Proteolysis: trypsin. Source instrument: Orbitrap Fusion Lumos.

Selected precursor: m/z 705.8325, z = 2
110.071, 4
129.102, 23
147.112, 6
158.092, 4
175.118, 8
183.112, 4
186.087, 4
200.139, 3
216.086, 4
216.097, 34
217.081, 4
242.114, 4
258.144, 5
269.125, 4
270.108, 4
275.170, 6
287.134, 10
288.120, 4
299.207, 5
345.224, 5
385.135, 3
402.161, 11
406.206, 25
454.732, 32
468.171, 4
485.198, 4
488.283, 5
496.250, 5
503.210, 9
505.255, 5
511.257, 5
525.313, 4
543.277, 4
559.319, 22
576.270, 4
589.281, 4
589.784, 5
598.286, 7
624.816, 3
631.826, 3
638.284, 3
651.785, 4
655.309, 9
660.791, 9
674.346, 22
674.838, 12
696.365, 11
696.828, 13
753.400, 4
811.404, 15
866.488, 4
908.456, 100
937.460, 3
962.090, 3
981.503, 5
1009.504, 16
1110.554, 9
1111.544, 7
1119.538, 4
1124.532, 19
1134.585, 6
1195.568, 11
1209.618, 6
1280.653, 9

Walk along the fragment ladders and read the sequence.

In neutral form, the 2+ precursor at m/z 705.8325 has a mass of 1409.650 Da.

y series, C-terminal end first, starting from the mass of water plus a proton (19.018):
y1 175.118: +156.100 = R
y3 345.224: +170.106 = a gap that fits A + V, or G + L/I (order open)
y4 488.283: +143.059 = E(+14.02)
y5 559.319: +71.036 = A
y6 674.346: +115.027 = D
y7 811.404: +137.058 = H
y8 908.456: +97.052 = P
y9 1009.504: +101.048 = T
y10 1124.532: +115.028 = D
y11 1195.568: +71.036 = A
Mass difference, last y ion to MH+: 215.09 = a gap that fits N + T, or Q + S (order open)

With a proton (1.007) as the starting point, the b ladder from the N-terminus reads:
b2 216.097: +215.090 = a gap that fits N + T, or Q + S (order open)
b3 287.134: +71.037 = A
b4 402.161: +115.027 = D
b5 503.210: +101.049 = T

These singly charged ions give only part of the sequence: <215.090>ADTPHDAE[Methyl]<170.106>R.

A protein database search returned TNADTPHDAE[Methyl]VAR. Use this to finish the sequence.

215.090: TN, 215.091 by calculation
170.106: VA, 170.106 by calculation
Whole peptide: calculated 1409.654 Da, measured 1409.650.

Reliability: 90%
Identified fragments: 175.12 is y1, 345.22 is y3, 488.28 is y4, 559.32 is y5, 674.35 is y6, 811.40 is y7, 406.21 is y7²⁺, 908.46 is y8, 454.73 is y8²⁺, 1009.50 is y9, 505.26 is y9²⁺, 1124.53 is y10, 1195.57 is y11, 598.29 is y11²⁺, 655.31 is y12²⁺, 216.10 is b2, 287.13 is b3, 402.16 is b4, 503.21 is b5, 158.09 is y1-NH3, 496.25 is y9-H2O²⁺, 589.28 is y11-H2O²⁺, 269.13 is b3-H2O, 270.11 is b3-NH3, 385.14 is b4-NH3, 485.20 is b5-H2O, 696.83 is precursor-H2O²⁺, 186.09 is int. NA, 217.08 is int. DT, 288.12 is int. ADT, 110.07 is imm H, 589.78 is y11-H2O²⁺ M+1